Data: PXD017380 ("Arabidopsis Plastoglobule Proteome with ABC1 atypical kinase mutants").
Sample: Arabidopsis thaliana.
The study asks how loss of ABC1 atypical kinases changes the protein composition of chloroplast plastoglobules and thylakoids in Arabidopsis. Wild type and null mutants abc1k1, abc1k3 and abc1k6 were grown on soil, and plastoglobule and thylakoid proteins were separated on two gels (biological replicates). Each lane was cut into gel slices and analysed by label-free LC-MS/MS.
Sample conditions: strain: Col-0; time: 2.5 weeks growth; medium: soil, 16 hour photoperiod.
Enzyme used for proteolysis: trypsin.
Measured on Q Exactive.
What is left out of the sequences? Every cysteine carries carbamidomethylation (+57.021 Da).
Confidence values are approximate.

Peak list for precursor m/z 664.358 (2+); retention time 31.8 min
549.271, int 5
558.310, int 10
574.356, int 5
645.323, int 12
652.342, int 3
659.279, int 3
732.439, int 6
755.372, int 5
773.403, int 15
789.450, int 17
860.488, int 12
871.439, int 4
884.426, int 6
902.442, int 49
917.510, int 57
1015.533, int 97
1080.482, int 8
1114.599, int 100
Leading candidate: NVVIEQSWGAPK
Confidence: 0.90
PTMs: none; Calculated mass: 1326.6932 Da; Explained intensity: 66%; Cleavages seen: 5 of 11; Precursor neutral mass: 1326.701 Da
Identified fragments:
y5	558.31
y7	773.40
y8	902.44
y9	1015.53
y10	1114.60